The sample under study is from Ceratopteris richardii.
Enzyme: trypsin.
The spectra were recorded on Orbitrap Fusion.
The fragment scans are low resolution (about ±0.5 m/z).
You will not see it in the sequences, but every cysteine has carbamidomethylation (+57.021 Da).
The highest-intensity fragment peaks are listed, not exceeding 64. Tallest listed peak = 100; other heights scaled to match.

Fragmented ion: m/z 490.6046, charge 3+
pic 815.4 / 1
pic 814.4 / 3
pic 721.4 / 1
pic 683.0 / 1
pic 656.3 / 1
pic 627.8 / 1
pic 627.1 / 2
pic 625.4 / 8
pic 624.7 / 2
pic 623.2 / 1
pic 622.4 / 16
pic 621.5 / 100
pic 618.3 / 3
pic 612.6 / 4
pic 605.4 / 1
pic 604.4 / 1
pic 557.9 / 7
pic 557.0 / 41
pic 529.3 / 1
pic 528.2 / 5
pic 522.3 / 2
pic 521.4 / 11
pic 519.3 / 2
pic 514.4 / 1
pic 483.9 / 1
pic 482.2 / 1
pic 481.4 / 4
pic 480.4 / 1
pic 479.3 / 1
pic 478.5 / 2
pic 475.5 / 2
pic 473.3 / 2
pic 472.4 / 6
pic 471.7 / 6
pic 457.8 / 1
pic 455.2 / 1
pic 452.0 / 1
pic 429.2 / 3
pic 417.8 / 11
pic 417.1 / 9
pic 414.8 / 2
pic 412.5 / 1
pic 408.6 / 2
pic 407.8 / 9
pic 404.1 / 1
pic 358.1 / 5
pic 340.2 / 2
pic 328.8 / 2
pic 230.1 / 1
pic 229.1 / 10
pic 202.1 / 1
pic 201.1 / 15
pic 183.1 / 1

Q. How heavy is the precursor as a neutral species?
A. It comes to 1468.792 Da, via (m/z − 1.00728) × 3.

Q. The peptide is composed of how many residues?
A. Length: 13 residues.

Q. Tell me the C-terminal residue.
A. K, that is, lysine.

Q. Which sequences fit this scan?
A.
  DLEAVKPVVDWAK - 0.99

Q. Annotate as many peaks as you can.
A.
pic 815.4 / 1 [y7 13C]
pic 814.4 / 3 [y7]
pic 721.4 / 1 [none]
pic 683.0 / 1 [none]
pic 656.3 / 1 [none]
pic 627.8 / 1 [none]
pic 627.1 / 2 [none]
pic 625.4 / 8 [none]
pic 624.7 / 2 [none]
pic 623.2 / 1 [none]
pic 622.4 / 16 [none]
pic 621.5 / 100 [y11^2]
pic 618.3 / 3 [y5]
pic 612.6 / 4 [none]
pic 605.4 / 1 [none]
pic 604.4 / 1 [none]
pic 557.9 / 7 [none]
pic 557.0 / 41 [y10^2]
pic 529.3 / 1 [b5 13C]
pic 528.2 / 5 [b5]
pic 522.3 / 2 [none]
pic 521.4 / 11 [y9^2]
pic 519.3 / 2 [none]
pic 514.4 / 1 [none]
pic 483.9 / 1 [none]
pic 482.2 / 1 [none]
pic 481.4 / 4 [none]
pic 480.4 / 1 [none]
pic 479.3 / 1 [none]
pic 478.5 / 2 [none]
pic 475.5 / 2 [none]
pic 473.3 / 2 [none]
pic 472.4 / 6 [none]
pic 471.7 / 6 [y8^2]
pic 457.8 / 1 [none]
pic 455.2 / 1 [none]
pic 452.0 / 1 [none]
pic 429.2 / 3 [b4]
pic 417.8 / 11 [b8-18^2]
pic 417.1 / 9 [none]
pic 414.8 / 2 [none]
pic 412.5 / 1 [none]
pic 408.6 / 2 [none]
pic 407.8 / 9 [y7^2]
pic 404.1 / 1 [none]
pic 358.1 / 5 [b3]
pic 340.2 / 2 [b3-18]
pic 328.8 / 2 [none]
pic 230.1 / 1 [none]
pic 229.1 / 10 [b2]
pic 202.1 / 1 [none]
pic 201.1 / 15 [a2 or y2-17]
pic 183.1 / 1 [none]